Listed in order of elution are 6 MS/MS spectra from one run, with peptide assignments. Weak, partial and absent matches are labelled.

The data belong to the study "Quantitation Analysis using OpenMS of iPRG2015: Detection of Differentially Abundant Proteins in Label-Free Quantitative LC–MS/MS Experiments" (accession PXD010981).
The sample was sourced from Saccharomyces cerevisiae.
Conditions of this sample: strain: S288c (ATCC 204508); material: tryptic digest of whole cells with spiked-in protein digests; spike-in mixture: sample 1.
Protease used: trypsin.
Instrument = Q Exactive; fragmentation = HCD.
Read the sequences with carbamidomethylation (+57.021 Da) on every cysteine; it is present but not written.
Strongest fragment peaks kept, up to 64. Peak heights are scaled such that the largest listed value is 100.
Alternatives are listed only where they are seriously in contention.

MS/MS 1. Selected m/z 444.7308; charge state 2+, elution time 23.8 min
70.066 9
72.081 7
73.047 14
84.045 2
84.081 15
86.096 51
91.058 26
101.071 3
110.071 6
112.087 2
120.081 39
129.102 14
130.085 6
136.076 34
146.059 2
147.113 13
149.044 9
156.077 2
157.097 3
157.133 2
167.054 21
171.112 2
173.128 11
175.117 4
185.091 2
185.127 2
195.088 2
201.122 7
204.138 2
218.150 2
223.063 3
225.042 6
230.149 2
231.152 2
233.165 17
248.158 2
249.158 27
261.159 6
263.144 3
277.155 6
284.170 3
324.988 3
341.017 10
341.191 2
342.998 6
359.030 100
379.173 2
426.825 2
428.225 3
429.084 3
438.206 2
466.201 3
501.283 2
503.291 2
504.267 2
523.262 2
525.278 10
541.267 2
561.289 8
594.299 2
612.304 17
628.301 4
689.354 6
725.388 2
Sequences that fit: unknown

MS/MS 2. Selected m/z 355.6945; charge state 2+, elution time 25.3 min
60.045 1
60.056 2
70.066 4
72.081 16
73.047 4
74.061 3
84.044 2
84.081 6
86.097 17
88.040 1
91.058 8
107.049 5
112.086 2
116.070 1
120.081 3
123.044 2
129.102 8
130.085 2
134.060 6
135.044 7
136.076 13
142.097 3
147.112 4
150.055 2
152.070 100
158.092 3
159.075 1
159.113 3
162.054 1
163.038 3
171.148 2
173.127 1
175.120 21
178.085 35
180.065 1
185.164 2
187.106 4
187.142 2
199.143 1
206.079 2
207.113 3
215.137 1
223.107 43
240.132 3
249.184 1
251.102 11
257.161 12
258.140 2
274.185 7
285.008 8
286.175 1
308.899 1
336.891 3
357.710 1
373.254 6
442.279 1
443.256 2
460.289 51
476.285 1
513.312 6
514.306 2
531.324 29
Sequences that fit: no reliable match

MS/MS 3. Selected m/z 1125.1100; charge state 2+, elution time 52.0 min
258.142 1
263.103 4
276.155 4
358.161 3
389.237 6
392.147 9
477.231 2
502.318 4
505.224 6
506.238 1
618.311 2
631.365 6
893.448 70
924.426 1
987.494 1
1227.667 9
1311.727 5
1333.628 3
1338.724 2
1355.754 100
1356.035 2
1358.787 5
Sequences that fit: unassigned

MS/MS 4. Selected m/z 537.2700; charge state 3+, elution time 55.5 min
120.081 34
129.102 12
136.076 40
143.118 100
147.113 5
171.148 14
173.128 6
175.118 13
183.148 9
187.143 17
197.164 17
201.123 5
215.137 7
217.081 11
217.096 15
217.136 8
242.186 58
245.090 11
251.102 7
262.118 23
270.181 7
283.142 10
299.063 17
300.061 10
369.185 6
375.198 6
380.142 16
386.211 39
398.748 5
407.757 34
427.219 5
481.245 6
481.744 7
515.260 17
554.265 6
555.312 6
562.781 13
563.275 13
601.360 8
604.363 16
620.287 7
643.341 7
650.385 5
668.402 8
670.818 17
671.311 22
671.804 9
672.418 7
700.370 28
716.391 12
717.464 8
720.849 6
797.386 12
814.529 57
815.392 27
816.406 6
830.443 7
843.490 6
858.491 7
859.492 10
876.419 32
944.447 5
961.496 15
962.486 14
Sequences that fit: unknown

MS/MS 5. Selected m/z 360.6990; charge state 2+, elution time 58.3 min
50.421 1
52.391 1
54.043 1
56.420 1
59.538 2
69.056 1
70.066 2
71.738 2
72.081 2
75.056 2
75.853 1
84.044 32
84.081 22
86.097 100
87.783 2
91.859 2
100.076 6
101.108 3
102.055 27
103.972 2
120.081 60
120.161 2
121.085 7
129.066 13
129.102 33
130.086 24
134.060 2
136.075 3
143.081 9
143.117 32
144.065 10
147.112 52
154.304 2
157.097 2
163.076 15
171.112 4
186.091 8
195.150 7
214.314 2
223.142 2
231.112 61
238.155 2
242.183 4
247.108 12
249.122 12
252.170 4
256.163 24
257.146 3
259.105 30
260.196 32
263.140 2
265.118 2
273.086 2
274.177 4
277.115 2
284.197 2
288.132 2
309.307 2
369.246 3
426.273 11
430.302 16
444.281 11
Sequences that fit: not identified

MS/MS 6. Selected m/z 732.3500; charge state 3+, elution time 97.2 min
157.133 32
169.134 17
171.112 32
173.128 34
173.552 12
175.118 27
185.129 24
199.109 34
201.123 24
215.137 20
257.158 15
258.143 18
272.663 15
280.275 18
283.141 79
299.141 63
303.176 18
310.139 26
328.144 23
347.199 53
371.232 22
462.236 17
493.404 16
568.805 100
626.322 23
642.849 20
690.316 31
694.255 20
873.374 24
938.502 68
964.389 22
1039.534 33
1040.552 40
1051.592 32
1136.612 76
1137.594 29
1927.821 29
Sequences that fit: no confident match